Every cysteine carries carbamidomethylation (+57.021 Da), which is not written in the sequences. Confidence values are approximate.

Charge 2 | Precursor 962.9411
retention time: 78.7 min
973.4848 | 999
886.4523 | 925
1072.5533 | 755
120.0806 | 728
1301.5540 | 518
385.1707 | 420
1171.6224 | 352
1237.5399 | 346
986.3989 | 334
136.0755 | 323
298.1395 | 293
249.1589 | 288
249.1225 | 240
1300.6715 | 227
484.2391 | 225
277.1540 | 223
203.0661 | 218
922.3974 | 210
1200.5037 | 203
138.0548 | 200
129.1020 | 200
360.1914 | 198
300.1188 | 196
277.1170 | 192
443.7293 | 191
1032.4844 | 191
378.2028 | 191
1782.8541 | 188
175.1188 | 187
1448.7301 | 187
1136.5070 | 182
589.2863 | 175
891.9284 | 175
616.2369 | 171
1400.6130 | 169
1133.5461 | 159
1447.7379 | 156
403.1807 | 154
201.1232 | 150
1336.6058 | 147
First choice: LYTFVTDVYNDAM(+15.99)NSR, fairly confident
Modified residues: oxidation on M13
Formula: C84H125N21O29S
Bonds covered: 7 of 15
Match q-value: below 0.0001
Residues the ladder does not order: L1-Y2, D7-V8, Y9-S15
Peak labels: Imm-F at 120.0806, Imm-Y at 136.0755, y1 at 175.1188, a2 at 249.1589, b2 at 277.1540, b3-H2O at 360.1914, b3 at 378.2028, y8-CH4SO at 922.3974, y8 at 986.3989, y10 at 1200.5037, y11-CH4SO at 1237.5399, y11 at 1301.5540, y12-CH4SO at 1336.6058, y12 at 1400.6130

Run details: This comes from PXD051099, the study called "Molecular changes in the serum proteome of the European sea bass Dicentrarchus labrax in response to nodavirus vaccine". Sampled organism(s): Dicentrarchus labrax. Sample details: material: blood serum. Proteolysis was carried out with trypsin. Instrument: Orbitrap Exploris 480.